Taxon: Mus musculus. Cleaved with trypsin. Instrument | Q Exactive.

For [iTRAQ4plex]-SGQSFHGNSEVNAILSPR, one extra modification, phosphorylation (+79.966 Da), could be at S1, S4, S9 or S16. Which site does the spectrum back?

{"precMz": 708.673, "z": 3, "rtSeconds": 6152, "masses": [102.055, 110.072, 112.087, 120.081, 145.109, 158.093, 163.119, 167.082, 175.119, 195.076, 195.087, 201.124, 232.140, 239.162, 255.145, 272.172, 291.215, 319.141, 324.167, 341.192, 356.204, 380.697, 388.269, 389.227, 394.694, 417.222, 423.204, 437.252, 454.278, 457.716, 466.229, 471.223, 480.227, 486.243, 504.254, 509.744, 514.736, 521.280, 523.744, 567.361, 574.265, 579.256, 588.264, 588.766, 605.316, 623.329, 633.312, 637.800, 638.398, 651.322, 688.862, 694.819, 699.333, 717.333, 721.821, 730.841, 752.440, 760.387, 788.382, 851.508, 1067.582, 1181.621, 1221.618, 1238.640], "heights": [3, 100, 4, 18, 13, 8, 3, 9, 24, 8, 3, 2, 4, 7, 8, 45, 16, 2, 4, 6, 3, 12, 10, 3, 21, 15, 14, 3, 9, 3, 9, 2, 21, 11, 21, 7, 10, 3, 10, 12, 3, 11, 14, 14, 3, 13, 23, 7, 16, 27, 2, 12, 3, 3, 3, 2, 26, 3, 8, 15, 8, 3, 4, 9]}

S16 carries the modification: [iTRAQ4plex]-SGQSFHGNSEVNAILS[Phospho]PR. Agreement with b9++ at 523.744, b10++ at 588.264 and b12++ at 694.819 is found for S16 but not for S9. Looking at b6++ at 394.694, b8++ at 480.227 and b5 at 651.322, the match is with S16, not with S4. Localization to S16 is in line with b6++ at 394.694, b8++ at 480.227 and b5 at 651.322; localization to S1 is not.

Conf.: confident, 99%
Fragment assignments:
ion	m/z
y1 +R	175.12
y2 +P	272.17
b1 +[iTRAQ4plex]-S	232.14
b3 +GQ	417.22
b4 +S	504.25
b5 +F	651.32
b6 +H	788.38
b6++	394.69
b7++ +G	423.20
b8++ +N	480.23
b9++ +S	523.74
b10++ +E	588.26
b11++ +V	637.80
b12++ +N	694.82
y1-NH3	158.09
y2-NH3	255.15
y3-H3PO4	341.19
y4-H3PO4	454.28
y5-H3PO4	567.36
y5-H2O++	324.17
y6-H3PO4	638.40
y7-H3PO4	752.44
y8-H3PO4	851.51
y10-H3PO4	1067.58
y11-H3PO4	1181.62
y12-H3PO4	1238.64
b4-H2O	486.24
b5-H2O	633.31
b8-H2O++	471.22
b9-H2O++	514.74
b10-H2O++	579.26
b13-NH3++	721.82
a3	389.23
a5	623.33
a6	760.39
int(HG)	195.09
Imm-E	102.06
Imm-H	110.07
Imm-R-NH3	112.09
Imm-F	120.08
whole tag	145.11
b10++ iso1	588.77